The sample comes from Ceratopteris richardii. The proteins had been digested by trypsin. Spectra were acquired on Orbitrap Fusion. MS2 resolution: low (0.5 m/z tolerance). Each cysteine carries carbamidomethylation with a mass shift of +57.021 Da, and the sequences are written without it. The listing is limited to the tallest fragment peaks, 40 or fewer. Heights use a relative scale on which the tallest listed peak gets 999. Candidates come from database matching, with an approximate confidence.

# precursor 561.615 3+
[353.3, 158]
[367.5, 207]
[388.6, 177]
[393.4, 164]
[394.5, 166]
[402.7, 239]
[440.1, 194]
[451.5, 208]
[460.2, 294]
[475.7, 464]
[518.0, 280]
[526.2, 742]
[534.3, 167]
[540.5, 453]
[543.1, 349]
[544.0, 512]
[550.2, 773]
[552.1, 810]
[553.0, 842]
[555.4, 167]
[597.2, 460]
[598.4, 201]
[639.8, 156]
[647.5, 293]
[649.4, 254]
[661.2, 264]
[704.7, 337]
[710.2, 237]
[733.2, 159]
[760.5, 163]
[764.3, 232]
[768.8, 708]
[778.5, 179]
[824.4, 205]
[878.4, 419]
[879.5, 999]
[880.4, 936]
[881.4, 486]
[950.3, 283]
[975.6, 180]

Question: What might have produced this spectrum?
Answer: KKPDYTADDM(ox)ILEK (99%)

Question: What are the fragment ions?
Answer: y5+ 649.4; y6+ 764.3; y7+ 879.5; y7++ 440.1; y8+ 950.3; y8++ 475.7; y9++ 526.2; b6+ 733.2; b6++ 367.5; b7++ 402.7; b8++ 460.2; b9++ 518.0; b12++ 704.7; b13++ 768.8

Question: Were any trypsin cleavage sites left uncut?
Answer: 1, on the C-terminal side of K1.

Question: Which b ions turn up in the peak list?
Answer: b6, b7, b8, b9, b12 and b13.

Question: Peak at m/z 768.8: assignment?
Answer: Peak at m/z 768.8, assigned b13++: the first 13 residues (KKPDYTADDMILE), charge 2+.